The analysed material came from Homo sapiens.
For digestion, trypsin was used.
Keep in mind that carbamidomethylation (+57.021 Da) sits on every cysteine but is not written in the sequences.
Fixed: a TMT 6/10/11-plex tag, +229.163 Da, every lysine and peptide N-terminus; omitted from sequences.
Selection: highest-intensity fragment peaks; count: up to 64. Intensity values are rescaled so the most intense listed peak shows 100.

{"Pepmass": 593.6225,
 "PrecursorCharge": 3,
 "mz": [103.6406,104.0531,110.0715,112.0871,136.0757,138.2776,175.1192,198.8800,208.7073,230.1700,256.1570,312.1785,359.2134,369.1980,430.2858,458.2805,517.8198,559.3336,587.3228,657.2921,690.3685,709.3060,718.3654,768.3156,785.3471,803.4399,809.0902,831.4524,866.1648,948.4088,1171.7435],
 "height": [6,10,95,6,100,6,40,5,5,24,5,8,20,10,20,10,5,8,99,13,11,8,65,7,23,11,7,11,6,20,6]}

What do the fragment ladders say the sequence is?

In neutral form, the 3+ precursor at m/z 593.6225 has a mass of 1777.846 Da.

y ions in order from the C-terminus, measured from water plus a proton (19.018):
y1 175.1192: +156.1014 = R
y2 312.1785: +137.0593 = H
y3 369.1980: +57.0195 = G
y5 657.2921: +288.0941 = a gap consistent with C(+57.02) + Q
y6 785.3471: +128.0550 = Q
y7 948.4088: +163.0617 = Y
Delta (MH+ - last y): 830.44 = unidentified residues

b series, reading in from the N-terminus, initial value a proton (1.007):
b1 359.2134: +358.2061 = E with the terminal +229.16
b2 458.2805: +99.0671 = V
b3 587.3228: +129.0423 = E
b4 718.3654: +131.0426 = M
b5 831.4524: +113.0870 = L/I

Together the steps give EVEMLYQ<gap 288.0941>GHR, with each open stretch written as its mass. L stands for leucine or isoleucine, which have the same mass.

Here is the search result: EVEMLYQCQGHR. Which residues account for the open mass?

C(+57.02)Q weighs 288.089, for the gap of 288.0941.
Total: 1777.844 Da calculated, 1777.846 Da from the precursor.

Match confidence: 0.99
Fragment assignments:
m/z 104.05: imm. M
m/z 110.07: imm. H
m/z 112.09: imm. R-NH3
m/z 136.08: imm. Y
m/z 175.12: y1
m/z 230.17: intact tag
m/z 312.18: y2
m/z 359.21: b1
m/z 369.20: y3
m/z 430.29: a2
m/z 458.28: b2
m/z 559.33: a3
m/z 587.32: b3
m/z 657.29: y5
m/z 690.37: a4
m/z 718.37: b4
m/z 768.32: y6-NH3
m/z 785.35: y6
m/z 831.45: b5
m/z 948.41: y7